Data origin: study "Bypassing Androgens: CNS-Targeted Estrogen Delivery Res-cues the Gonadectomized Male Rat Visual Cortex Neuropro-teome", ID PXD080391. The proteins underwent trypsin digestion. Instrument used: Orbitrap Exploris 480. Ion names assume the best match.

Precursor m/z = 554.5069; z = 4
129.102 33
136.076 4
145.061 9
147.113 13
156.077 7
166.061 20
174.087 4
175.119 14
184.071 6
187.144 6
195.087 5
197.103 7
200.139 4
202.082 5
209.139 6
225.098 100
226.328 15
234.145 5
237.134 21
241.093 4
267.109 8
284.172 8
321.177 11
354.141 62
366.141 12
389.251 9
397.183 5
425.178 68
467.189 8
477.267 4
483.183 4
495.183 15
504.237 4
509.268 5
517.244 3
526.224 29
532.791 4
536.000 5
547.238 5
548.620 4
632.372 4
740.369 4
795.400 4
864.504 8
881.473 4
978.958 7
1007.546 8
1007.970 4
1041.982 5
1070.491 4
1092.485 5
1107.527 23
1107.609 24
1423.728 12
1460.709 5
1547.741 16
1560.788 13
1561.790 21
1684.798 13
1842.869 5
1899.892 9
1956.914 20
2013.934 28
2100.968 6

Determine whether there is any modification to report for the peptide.
Modified: yes (deamidation on N14).

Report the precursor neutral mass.
Taking the proton mass 1.00728 off the m/z and then multiplying by 4 gives 2213.998 Da.

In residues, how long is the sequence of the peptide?
It has 23 residues.

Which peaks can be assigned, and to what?
175.119 (y1 +R) | 389.251 (y3 +TL) | 632.372 (y5 +KD) | 509.268 (y9^2) | 1460.709 (y13) | 1547.741 (y14 +S) | 1684.798 (y15 +H) | 1842.869 (y17 +GT) | 1899.892 (y18 +G) | 1956.914 (y19 +G) | 978.958 (y19^2) | 2013.934 (y20 +G) | 504.237 (y20^4) | 2100.968 (y21 +S) | 202.082 (b3 +GGS) | 1041.982 (y21-18^2) | 1070.491 (y22-18^2) | 184.071 (b3-18) | 241.093 (b4-18) | 174.087 (a3)

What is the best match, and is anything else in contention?
1. GGSGGGGTHSGDRN(deam)GAQEKDTLR (prob. 0.95)